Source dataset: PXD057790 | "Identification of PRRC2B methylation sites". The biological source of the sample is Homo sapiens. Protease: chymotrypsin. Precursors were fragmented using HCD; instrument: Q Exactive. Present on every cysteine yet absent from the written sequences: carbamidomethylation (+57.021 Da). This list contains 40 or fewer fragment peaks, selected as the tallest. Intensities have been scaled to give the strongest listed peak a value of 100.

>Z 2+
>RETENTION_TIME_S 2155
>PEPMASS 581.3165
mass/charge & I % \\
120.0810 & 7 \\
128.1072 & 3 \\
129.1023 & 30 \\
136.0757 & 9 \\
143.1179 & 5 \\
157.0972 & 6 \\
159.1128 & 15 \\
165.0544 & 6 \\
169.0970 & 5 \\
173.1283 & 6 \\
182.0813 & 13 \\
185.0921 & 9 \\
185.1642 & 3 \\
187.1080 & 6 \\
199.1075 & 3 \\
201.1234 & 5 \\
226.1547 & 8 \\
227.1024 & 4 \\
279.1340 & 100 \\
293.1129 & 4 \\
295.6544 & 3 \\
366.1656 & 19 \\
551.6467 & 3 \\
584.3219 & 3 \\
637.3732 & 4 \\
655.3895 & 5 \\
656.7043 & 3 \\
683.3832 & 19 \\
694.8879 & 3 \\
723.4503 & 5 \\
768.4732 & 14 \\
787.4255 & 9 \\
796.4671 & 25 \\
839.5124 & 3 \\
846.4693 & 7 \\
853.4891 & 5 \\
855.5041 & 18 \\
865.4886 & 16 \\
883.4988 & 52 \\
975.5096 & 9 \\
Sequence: SPRSVGVISPY [very high, 99%]
Modifications: none
Formula: C52H84N14O16
Calculated mass: 1160.6190 Da
Matched intensity: 72%
Protein: Helicase MOV-10 (MOV10, Q9HCE1)
Position in protein: 823-833
Assignments: [(182.0813, "y1+"), (279.1340, "y2+"), (366.1656, "y3+"), (185.0921, "b2+"), (683.3832, "b7+"), (796.4671, "b8+"), (883.4988, "b9+"), (865.4886, "b9-H2O+"), (157.0972, "a2+"), (655.3895, "a7+"), (768.4732, "a8+"), (855.5041, "a9+"), (159.1128, "internal-SV-CO"), (169.0970, "internal-SV-H2O"), (173.1283, "internal-IS-CO"), (187.1080, "internal-SV"), (201.1234, "internal-IS"), (136.0757, "immonium Y")]